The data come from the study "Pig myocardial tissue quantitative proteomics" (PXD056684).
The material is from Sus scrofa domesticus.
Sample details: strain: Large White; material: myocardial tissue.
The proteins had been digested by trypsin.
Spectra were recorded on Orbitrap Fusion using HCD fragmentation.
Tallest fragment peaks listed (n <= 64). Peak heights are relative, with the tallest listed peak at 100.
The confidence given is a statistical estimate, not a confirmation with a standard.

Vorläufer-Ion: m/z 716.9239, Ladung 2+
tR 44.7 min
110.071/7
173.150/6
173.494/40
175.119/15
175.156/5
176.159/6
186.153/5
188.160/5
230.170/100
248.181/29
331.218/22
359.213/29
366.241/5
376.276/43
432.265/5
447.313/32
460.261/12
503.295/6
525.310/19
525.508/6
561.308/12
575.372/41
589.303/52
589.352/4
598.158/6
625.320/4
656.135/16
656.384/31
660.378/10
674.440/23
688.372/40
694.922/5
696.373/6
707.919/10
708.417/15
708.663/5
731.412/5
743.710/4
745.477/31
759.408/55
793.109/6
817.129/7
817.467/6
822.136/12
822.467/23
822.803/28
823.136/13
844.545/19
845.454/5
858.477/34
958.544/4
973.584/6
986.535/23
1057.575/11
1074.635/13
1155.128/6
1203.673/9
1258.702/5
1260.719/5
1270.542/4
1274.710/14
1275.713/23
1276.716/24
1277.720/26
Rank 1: [TMT6plex]-ETEVAVQAK[TMT6plex] 0.99
Molecular formula: C57[13C]8H111N13[15N]2O20; Theoretical neutral mass: 1431.8339 Da; Precursor mass error: -0.4 ppm; Share of listed intensity explained: 59%; Measured neutral mass: 1431.833 Da; Residues whose order the peaks leave open: none
Peak labels:
230.170 → intact tag
759.408 → b5
589.303 → b3
376.276 → y1
575.372 → y3
688.372 → b4
858.477 → b6
447.313 → y2
745.477 → y5
359.213 → b1
986.535 → b7
674.440 → y4
331.218 → a1
844.545 → y6
708.417 → p-17^2
1074.635 → y8
460.261 → b2
561.308 → a3
1057.575 → b8
660.378 → a4
707.919 → p-18^2
973.584 → y7
432.265 → a2
731.412 → a5
958.544 → a7